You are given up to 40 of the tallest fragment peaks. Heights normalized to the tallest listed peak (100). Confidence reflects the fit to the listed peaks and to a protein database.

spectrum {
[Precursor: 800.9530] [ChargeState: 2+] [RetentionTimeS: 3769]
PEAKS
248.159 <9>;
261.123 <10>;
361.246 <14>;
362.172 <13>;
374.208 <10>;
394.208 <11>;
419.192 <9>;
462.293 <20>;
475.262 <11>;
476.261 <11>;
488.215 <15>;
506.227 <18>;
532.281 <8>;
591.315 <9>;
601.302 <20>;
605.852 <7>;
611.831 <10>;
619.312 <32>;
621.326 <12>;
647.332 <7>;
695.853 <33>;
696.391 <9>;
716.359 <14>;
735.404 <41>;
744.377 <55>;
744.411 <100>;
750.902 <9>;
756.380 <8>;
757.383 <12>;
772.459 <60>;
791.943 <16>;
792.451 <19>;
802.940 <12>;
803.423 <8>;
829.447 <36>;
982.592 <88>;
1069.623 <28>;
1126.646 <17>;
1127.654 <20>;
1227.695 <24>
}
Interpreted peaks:
ion	m/z
y2	248.16
y3	361.25
y4	462.29
y7	772.46
y9	982.59
y10	1069.62
y11	1126.65
y12	1227.70
y14++	744.41
b3	374.21
b4	475.26
b5	532.28
b6	619.31
b7	716.36
b8	829.45
y14-H2O++	735.40
b6-H2O	601.30
a6	591.32
parent-H2O++	791.94
parent-NH3++	792.45
int(PY)	261.12
int(PYT)	362.17
int(PYTG)	419.19
int(PYTGS)	506.23
y11 M+1	1127.65
Best hit: IPYTGSPLPNVTLTK 99%
Error: +2.6 ppm
Matched intensity: 75%
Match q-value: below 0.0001
Neutral mass: 1599.891 Da

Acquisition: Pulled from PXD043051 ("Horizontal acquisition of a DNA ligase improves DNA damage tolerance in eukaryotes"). The biological source of the sample is Adineta vaga. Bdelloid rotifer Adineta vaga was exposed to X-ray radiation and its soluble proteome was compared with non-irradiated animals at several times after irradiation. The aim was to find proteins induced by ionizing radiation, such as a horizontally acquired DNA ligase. Sample details: material: whole animal soluble protein extract. The peptides result from digestion with trypsin. Recorded on timsTOF Pro.